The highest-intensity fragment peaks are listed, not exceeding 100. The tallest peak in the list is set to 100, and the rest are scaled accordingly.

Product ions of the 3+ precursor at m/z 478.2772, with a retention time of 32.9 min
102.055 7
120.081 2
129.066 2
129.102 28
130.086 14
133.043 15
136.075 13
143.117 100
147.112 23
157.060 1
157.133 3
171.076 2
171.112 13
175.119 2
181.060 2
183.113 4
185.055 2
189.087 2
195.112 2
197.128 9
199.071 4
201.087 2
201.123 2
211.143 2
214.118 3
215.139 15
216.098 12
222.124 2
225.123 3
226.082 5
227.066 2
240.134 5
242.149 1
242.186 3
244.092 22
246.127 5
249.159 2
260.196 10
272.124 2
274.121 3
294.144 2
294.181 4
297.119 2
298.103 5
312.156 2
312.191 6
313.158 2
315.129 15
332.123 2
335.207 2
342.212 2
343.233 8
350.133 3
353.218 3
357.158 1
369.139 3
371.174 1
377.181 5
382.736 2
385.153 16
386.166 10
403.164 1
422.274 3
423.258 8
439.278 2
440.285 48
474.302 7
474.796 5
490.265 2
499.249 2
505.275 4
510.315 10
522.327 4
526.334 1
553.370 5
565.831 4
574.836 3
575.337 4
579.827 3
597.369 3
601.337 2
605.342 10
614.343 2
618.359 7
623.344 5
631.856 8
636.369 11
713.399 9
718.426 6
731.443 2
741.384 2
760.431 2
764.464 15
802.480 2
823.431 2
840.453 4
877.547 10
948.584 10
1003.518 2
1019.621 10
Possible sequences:
  GLNEAAIKNVYLK: 99%
Modified residues: none
Calculated monoisotopic mass: 1431.8086 Da
Precursor error: +0.8 ppm
Explained intensity: 59%
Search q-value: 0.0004
From protein: Myomesin-1 (MYOM1, P52179)
Species: Homo sapiens
Neutral mass: 1431.810 Da
Stretches of unproven order: G1-L2
Fragment ions: y1+ 147.112 | y2+ 260.196 | y3+ 423.258 | y4+ 522.327 | y5+ 636.369 | y6+ 764.464 | y6++ 382.736 | y7+ 877.547 | y7++ 439.278 | y8+ 948.584 | y8++ 474.796 | y9+ 1019.621 | y9++ 510.315 | y10++ 574.836 | y11++ 631.856 | b2+ 171.112 | y1-H2O+ 129.102 | y1-NH3+ 130.086 | y2-H2O+ 242.186 | y10-H2O++ 565.831 | y11-NH3++ 623.344 | a2+ 143.117 | int EA 201.087 | int NV 214.118 | int NE-CO 216.098 | int NE-H2O 226.082 | int NE 244.092 | int EAA 272.124 | int NEA-H2O 297.119 | int NEA 315.129 | int KNV 342.212 | int NVY 377.181 | int NEAA 386.166 | int NVYL 490.265 | int KNVY 505.275 | imm. E 102.055 | imm. Y 136.075 | y10++ iso1 575.337

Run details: The biological source of the sample is Homo sapiens. Experimental condition: material: right atrium biopsy; clinical group: mitral valve regurgitation; fraction: 11. Digested with trypsin. MS2 spectra: HCD, acquired on Q Exactive.